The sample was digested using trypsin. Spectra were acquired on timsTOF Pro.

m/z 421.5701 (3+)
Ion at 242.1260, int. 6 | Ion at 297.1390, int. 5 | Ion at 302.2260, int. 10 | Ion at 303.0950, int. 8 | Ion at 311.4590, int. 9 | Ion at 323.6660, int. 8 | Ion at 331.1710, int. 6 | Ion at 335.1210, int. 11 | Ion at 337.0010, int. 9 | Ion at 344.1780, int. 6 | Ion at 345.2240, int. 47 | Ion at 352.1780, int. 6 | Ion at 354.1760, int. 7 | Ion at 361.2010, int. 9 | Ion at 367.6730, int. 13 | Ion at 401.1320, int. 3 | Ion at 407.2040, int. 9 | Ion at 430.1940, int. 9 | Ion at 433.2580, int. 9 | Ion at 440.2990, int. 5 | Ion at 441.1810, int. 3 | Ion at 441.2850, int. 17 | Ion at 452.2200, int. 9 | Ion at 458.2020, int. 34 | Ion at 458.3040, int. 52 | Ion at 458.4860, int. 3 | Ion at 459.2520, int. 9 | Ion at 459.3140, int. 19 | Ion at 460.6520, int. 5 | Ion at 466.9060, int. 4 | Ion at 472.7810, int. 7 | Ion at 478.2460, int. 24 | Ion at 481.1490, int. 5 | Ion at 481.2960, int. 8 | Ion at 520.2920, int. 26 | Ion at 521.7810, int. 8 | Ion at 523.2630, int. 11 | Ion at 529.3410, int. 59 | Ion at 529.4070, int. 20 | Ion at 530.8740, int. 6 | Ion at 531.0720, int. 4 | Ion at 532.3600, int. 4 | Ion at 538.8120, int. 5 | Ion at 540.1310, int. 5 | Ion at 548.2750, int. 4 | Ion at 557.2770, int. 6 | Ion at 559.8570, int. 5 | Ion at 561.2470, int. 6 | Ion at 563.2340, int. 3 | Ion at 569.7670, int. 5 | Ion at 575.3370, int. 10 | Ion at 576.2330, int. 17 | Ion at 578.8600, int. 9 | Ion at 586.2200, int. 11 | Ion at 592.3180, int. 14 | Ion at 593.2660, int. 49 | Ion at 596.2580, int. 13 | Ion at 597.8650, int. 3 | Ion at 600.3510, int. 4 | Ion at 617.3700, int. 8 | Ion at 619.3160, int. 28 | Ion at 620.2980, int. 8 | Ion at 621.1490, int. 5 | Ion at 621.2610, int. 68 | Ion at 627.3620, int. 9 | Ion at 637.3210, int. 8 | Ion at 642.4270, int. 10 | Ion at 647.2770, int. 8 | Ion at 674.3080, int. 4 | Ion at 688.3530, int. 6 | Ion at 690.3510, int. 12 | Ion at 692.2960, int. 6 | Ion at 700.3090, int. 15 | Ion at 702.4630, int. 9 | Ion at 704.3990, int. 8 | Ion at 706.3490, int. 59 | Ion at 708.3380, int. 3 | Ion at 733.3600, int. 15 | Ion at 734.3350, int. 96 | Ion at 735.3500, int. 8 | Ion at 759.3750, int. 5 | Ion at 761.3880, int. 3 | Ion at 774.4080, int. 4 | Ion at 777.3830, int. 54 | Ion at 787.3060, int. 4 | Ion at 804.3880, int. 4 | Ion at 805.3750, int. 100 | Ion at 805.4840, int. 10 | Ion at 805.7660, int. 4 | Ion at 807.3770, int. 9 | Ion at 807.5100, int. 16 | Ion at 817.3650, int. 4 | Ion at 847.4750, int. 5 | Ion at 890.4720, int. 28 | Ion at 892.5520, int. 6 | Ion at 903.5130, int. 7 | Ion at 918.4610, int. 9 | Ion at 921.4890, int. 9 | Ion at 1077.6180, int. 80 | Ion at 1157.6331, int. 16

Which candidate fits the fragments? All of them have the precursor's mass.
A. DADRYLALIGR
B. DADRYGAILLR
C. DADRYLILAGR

A (DADRYLALIGR).

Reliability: 90%
Matched peaks:
mz,ion
345.22,y_3
367.67,b_6^2+
441.29,y_4-NH3
458.20,b_4
458.30,y_4
472.78,y_8-NH3^2+
481.30,y_8^2+
529.34,y_5
538.81,y_9^2+
548.28,internal DRYL
593.27,a_5
621.26,b_5
642.43,y_6
706.35,a_6
734.34,b_6
777.38,a_7
805.38,b_7
805.48,y_7
918.46,b_8